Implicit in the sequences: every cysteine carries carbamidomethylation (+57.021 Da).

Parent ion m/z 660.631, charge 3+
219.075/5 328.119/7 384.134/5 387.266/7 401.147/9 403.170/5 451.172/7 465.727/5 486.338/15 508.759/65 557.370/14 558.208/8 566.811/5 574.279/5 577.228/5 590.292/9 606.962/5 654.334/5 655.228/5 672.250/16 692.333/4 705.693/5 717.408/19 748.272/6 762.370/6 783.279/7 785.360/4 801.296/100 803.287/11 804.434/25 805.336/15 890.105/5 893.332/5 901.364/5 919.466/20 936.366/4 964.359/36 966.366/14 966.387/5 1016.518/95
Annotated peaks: b2 = 219.075 | b6-NH3^2+ = 328.119 | y3 = 387.266 | b7^2+ = 401.147 | y4 = 486.338 | y9^2+ = 508.759 | y5 = 557.370 | b5 = 558.208 | y10^2+ = 590.292 | b6-NH3 = 655.228 | b6 = 672.250 | y6 = 717.408 | b7-H2O = 783.279 | b7 = 801.296 | y7 = 804.434 | y8 = 919.466 | a8 = 936.366 | b8 = 964.359 | y9 = 1016.518
Proposed peptides:
  M(+15.99)AHAMNEYPDSCAVLVR - tentative
  MAHAM(+15.99)NEYPDSCAVLVR - tentative
These differ only in where the modification sits.
Protein's organism: Homo sapiens
Precursor neutral mass: 1978.871 Da

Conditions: This sample is of Homo sapiens origin. Experimental condition: material: esophagogastric junction tissue. The sample was digested using trypsin. Which instrument? autoflex.